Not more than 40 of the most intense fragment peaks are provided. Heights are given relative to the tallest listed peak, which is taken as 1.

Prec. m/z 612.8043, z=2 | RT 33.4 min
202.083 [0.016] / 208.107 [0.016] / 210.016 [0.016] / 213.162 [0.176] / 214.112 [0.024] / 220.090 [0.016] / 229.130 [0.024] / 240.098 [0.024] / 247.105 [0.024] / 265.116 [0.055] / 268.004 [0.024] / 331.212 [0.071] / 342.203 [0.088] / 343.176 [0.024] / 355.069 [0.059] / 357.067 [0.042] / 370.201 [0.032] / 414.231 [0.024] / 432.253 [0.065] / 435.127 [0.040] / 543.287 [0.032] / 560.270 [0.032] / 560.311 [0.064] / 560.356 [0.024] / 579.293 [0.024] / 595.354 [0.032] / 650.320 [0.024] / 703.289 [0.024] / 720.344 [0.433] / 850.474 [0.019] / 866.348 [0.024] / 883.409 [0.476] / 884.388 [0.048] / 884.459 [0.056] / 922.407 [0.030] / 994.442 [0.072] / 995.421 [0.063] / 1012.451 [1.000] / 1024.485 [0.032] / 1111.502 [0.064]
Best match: LVEYC(cam)QTGVR
Posterior probability: 99%
Elemental formula: C52H85N15O17S | Mass error: -2.3 ppm | Matched intensity: 76% | Bonds covered: 7 of 9 | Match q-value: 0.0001 | Precursor neutral mass: 1223.594 Da | Stretches of unproven order: G8-R10
Fragment annotation: 213.16 = b2, 331.21 = y3, 342.20 = b3, 432.25 = y4, 543.29 = y5-NH3, 560.31 = y5, 720.34 = y6, 883.41 = y7, 994.44 = y8-H2O, 995.42 = y8-NH3, 1012.45 = y8, 1111.50 = y9

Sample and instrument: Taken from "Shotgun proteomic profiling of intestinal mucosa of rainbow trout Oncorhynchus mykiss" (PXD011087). The sample was prepared from Oncorhynchus mykiss. Sample details: material: posterior intestinal mucosa; treatment: mock exposure (sterile tryptic soya broth); time: 3 days post exposure; extract: FASP tryptic digest. Proteins were digested with trypsin. Mass spectrometer: TripleTOF 5600.